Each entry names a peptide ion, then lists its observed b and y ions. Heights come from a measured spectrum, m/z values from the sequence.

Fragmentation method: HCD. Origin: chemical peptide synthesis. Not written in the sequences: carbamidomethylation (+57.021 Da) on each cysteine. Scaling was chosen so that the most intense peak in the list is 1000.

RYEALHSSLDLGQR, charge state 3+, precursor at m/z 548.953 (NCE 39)
175.119|238[y1] 303.178|23[y2] 320.172|30[b2]
360.199|135[y3] 385.701|247[b6^2] 429.217|125[b7^2]
449.214|223[b3] 472.733|46[b8^2] 473.283|727[y4]
506.762|39[y9^2] 520.251|467[b4] 529.275|10[b9^2]
586.788|87[b10^2] 588.310|283[y5] 633.336|1000[b5]
663.344|3[y12^2] 671.841|4[b12^2] 701.394|111[y6]
735.870|4[b13^2] 770.394|52[b6] 788.426|209[y7]
875.458|365[y8] 1012.517|27[y9] 1172.569|4[b10]

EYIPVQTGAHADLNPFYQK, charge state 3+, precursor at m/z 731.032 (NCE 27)
147.113|55[y1] 275.171|28[y2] 293.113|395[b2]
293.155|20[y4^2] 438.235|29[y3] 585.303|15[y4]
602.318|14[b5] 616.807|21[y10^2] 680.836|14[y12^2]
682.356|71[y5] 795.389|110[y14^2] 796.399|80[y6]
844.923|88[y15^2] 877.431|22[b16^2] 893.450|1000[y16^2]
909.483|30[y7] 949.992|97[y17^2] 1024.510|21[y8]
1095.547|21[y9] 1232.606|26[y10]

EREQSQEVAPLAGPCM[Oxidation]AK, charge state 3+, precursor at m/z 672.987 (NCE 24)
147.113|31[y1] 218.150|16[y2] 286.151|15[b2]
311.638|43[y5^2] 340.149|24[y6^2] 375.667|44[y7^2]
379.675|23[b6^2] 444.196|238[b7^2] 480.736|1000[y9^2]
493.731|306[b8^2] 516.254|189[y10^2] 529.249|253[b9^2]
543.252|30[b4] 577.775|103[b10^2] 622.269|180[y5]
630.284|44[b5] 634.318|83[b11^2] 669.836|118[b12^2]
679.290|567[y6] 698.347|38[b13^2] 750.327|339[y7]
758.343|63[b6] 863.411|81[y8] 887.385|284[b7]
960.464|855[y9] 986.454|215[b8] 1031.501|121[y10]
1057.491|695[b9] 1130.570|22[y11] 1338.665|21[b12]

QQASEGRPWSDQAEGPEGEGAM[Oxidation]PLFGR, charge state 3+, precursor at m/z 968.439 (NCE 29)
175.119|165[y1] 232.140|367[y2] 257.124|255[b2]
328.162|89[b3] 379.209|269[y3] 589.346|1000[y5]
638.803|529[y12^2] 667.314|235[y13^2] 736.381|135[y6]
757.359|155[b7] 864.440|665[y8] 993.482|167[y9]
1050.504|421[y10] 1242.550|161[b11] 1276.599|320[y12]
1288.577|206[y24^2] 1324.096|348[y25^2] 1333.620|444[y13]
1570.688|168[b14]

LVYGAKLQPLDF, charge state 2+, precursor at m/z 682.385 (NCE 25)
166.086|181[y1] 213.160|936[b2] 281.113|531[y2]
376.223|97[b3] 394.197|31[y3] 433.245|41[b4]
437.263|82[b8^2] 485.790|228[b9^2] 491.250|1000[y4]
504.282|74[b5] 542.332|52[b10^2] 576.308|185[y10^2]
599.845|126[b11^2] 619.309|58[y5] 625.843|13[y11^2]
632.377|44[b6] 732.393|15[y6] 745.461|104[b7]
860.488|75[y7] 873.519|796[b8] 931.525|63[y8]
970.572|23[b9] 988.546|259[y9] 1083.656|207[b10]
1151.609|788[y10] 1198.683|88[b11] 1250.678|27[y11]

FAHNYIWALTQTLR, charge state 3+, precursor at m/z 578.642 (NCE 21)
175.119|57[y1] 259.158|23[y4^2] 288.203|63[y2]
309.682|157[y5^2] 317.143|19[b5^2] 356.172|18[b3]
366.224|203[y6^2] 373.685|52[b6^2] 389.251|181[y3]
401.743|65[y7^2] 466.724|248[b7^2] 494.782|200[y8^2]
502.243|538[b8^2] 517.309|410[y4] 558.785|220[b9^2]
609.309|153[b10^2] 618.357|1000[y5] 633.278|116[b5]
673.338|19[b11^2] 723.862|38[b12^2] 731.441|563[y6]
746.362|395[b6] 802.478|349[y7] 932.441|123[b7]
988.557|167[y8] 1003.478|427[b8] 1116.562|98[b9]
1217.610|12[b10]

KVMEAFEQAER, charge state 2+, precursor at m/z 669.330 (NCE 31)
175.119|101[y1] 228.171|97[b2] 304.162|19[y2]
359.211|48[b3] 488.254|24[b4] 503.257|90[y4]
555.748|12[y9^2] 559.291|30[b5] 632.300|117[y5]
706.359|19[b6] 779.368|260[y6] 835.402|15[b7]
850.405|382[y7] 963.460|7[b8] 979.448|354[y8]
1034.498|13[b9] 1110.488|1000[y9] 1163.540|7[b10]
1209.557|343[y10]

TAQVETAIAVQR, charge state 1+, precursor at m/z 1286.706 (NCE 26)
175.119|400[y1] 303.178|190[y2] 586.367|295[y5]
701.346|360[b7] 758.452|1000[y7] 814.430|487[b8]
885.468|471[b9] 984.536|313[b10]

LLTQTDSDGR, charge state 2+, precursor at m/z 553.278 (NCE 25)
175.119|6[y1] 227.175|518[b2] 232.140|135[y2]
328.223|114[b3] 347.167|20[y3] 389.670|46[y7^2]
434.199|88[y4] 440.194|618[y8^2] 456.282|36[b4]
496.736|108[y9^2] 549.226|183[y5] 557.329|27[b5]
650.274|531[y6] 672.356|12[b6] 759.388|7[b7]
778.333|285[y7] 874.415|15[b8] 879.380|1000[y8]
992.464|72[y9]

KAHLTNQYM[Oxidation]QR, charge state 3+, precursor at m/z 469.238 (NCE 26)
175.119|148[y1] 200.139|34[b2] 225.610|29[y3^2]
276.169|139[b5^2] 303.178|298[y2] 307.142|185[y4^2]
333.190|284[b6^2] 337.198|190[b3] 371.171|48[y5^2]
397.219|449[b7^2] 428.193|105[y6^2] 450.213|860[y3]
450.282|174[b4] 478.716|56[y7^2] 478.751|120[b8^2]
535.258|37[y8^2] 551.330|165[b5] 552.269|34[b9^2]
603.788|56[y9^2] 613.276|1000[y4] 639.306|44[y10^2]
665.373|133[b6] 741.335|280[y5] 793.432|161[b7]
855.378|134[y6] 956.425|25[y7]

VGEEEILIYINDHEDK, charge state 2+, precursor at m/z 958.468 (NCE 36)
147.113|54[y1] 157.097|258[b2] 262.140|101[y2]
286.140|358[b3] 391.182|129[y3] 415.182|215[b4]
528.241|859[y4] 544.225|336[b5] 643.268|416[y5]
657.309|272[b6] 757.311|607[y6] 770.393|129[b7]
870.395|458[y7] 885.415|54[b15^2] 1033.458|1000[y8]
1146.543|605[y9] 1259.627|562[y10] 1372.711|132[y11]
1501.753|50[y12]

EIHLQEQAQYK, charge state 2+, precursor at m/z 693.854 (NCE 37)
147.113|454[y1] 310.176|540[y2] 311.171|92[b5^2]
380.193|1000[b3] 438.235|178[y3] 493.277|122[b4]
509.272|216[y4] 572.791|201[y9^2] 621.336|148[b5]
637.330|99[y5] 750.378|162[b6] 766.373|125[y6]
878.437|184[b7] 894.432|290[y7] 949.474|136[b8]
1007.516|328[y8] 1144.575|104[y9]

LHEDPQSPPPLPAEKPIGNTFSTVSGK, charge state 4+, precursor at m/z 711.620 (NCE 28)
147.113|33[y1] 204.134|18[y2] 251.150|59[b2]
291.166|50[y3] 296.640|12[b5^2] 360.669|71[b6^2]
380.193|32[b3] 390.235|13[y4] 404.185|119[b7^2]
452.712|128[b8^2] 495.220|195[b4] 501.238|115[b9^2]
544.958|167[y16^3] 549.764|40[b10^2] 578.314|52[y6]
592.273|22[b5] 604.320|60[y12^2] 606.306|29[b11^2]
615.004|17[y18^3] 635.335|16[b18^3] 647.354|337[y19^3]
668.367|27[y13^2] 679.705|1000[y20^3] 708.716|37[y21^3]
720.331|163[b6] 725.383|34[y7] 732.888|21[y14^2]
768.407|28[y15^2] 807.363|456[b7] 816.933|641[y16^2]
818.920|16[b15^2] 867.446|46[b16^2] 873.475|36[y17^2]
904.416|27[b8] 922.002|348[y18^2] 970.528|446[y19^2]
997.495|46[y10] 1019.054|123[y20^2] 1062.570|37[y21^2]
1207.632|92[y12] 1211.605|46[b11]

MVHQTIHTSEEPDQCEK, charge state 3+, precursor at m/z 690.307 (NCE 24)
147.113|68[y1] 231.116|103[b2] 368.175|236[b3]
388.666|156[y6^2] 424.216|302[b7^2] 474.740|262[b8^2]
518.256|123[b9^2] 564.245|159[y4] 582.777|235[b10^2]
611.748|95[y10^2] 647.298|1000[b11^2] 680.278|174[y11^2]
753.338|122[b13^2] 776.324|545[y6] 787.344|91[y13^2]
851.373|334[y14^2] 905.367|170[y7] 919.902|461[y15^2]
961.904|112[b16^2] 1034.410|174[y8] 1121.442|152[y9]
1222.489|109[y10]